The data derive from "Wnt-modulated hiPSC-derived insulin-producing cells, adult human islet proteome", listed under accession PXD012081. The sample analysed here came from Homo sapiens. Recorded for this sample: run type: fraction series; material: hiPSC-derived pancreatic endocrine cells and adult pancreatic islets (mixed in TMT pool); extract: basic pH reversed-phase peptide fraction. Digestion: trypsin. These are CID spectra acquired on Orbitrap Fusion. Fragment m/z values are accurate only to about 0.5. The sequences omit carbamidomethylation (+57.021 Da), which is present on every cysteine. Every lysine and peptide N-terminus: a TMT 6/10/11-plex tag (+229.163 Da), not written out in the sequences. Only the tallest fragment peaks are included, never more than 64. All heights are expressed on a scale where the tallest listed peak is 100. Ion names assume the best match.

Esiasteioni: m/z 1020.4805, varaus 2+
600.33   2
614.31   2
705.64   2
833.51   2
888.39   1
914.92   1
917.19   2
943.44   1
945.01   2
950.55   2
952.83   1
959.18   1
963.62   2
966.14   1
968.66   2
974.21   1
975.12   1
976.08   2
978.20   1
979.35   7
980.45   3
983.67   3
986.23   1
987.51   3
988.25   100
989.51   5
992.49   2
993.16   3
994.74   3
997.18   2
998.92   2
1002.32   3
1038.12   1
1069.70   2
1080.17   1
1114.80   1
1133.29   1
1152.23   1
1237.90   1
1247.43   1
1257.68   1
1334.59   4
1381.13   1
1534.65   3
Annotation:
* 1334.59 = y14
* 1534.65 = y16 +TV
Candidate peptides:
#1 M[+15.9949]ETVSNASSSSNPSSPGR - 0.90
Formula: C77[13C]4H135N24[15N]O34S | Matched intensity: 4% | Bond coverage: 2 of 17 | Protein match: Sister chromatid cohesion protein PDS5 homolog B (PDS5B, Q9NTI5) | Observed mass: 2038.946 Da | Order not fixed by the main ion series: M1-E2, T3-V4, S5-R18